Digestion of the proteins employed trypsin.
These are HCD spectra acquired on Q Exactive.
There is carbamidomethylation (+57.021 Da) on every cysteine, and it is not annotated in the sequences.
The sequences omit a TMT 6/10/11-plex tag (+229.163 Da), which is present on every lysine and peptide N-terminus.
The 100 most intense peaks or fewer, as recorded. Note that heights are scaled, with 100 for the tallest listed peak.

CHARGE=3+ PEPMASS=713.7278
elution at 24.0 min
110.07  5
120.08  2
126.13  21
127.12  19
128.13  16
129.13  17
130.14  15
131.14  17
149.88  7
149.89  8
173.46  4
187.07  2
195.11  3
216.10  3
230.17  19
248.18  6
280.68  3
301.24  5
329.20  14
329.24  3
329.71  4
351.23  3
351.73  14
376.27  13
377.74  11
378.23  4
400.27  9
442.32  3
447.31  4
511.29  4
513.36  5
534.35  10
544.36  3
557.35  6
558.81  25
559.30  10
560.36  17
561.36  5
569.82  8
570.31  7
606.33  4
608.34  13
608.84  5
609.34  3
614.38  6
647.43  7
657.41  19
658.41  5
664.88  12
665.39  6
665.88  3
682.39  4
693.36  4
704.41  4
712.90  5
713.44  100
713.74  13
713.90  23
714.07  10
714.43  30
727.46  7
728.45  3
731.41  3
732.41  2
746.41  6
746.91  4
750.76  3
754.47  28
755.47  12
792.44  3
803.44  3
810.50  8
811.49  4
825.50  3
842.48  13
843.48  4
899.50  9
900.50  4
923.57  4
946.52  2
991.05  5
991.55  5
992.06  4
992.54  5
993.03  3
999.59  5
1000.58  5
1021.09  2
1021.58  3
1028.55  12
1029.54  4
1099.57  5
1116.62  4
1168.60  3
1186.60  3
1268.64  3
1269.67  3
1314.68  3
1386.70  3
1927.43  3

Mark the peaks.
126.13 reporter; 127.12 reporter; 128.13 reporter; 129.13 reporter; 130.14 reporter; 131.14 reporter; 230.17 intact tag; 280.68 y3++; 376.27 y1; 377.74 y5++; 378.23 y5++ isotope; 442.32 b2; 557.35 b3; 560.36 y3; 561.36 y3 isotope; 614.38 b4; 657.41 y4; 658.41 y4 isotope; 727.46 b5; 728.45 b5 isotope; 754.47 y5; 755.47 y5 isotope; 825.50 y6; 842.48 b6; 843.48 b6 isotope; 899.50 b7; 900.50 b7 isotope; 1028.55 b8; 1099.57 b9; 1168.60 b10-H2O; 1186.60 b10; 1314.68 b11

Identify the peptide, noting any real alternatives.
IVDGLDGEASQAPPPSK [near certain]